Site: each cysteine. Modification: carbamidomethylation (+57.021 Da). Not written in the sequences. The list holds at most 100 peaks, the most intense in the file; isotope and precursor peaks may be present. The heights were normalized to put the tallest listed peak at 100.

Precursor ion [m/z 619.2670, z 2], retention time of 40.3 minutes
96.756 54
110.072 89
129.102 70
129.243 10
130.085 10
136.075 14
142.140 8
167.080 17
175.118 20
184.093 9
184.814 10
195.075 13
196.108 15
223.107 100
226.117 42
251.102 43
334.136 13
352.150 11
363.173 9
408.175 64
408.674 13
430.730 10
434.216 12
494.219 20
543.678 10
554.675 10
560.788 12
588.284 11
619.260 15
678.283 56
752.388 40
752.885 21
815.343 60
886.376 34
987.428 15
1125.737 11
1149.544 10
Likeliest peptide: SYTAHEDCVR (0.99)
Mods: only the fixed ones; Elemental formula: C50H76N16O19S; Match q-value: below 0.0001; Source protein: CARD domain-containing protein (TRIADDRAFT_32738, B3SBJ1); Position in protein: 1108-1117; Order taken from the database: S1-Y2, E6-D7, C8-V9
Fragment annotation: 110.07 immonium H, 136.08 immonium Y, 175.12 y1, 223.11 a2, 251.10 b2, 334.14 b3-H2O, 352.15 b3, 408.18 y6++, 408.67 y6++ isotope, 434.22 y3, 494.22 y8++, 619.26 precursor++, 678.28 y5, 815.34 y6, 886.38 y7, 987.43 y8

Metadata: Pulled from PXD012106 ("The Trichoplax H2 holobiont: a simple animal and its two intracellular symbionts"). Source organism: Trichoplax sp. H2. The sample: material: whole animals. Peptides were generated by digestion with trypsin. Spectra were acquired by HCD fragmentation; the instrument was Q Exactive.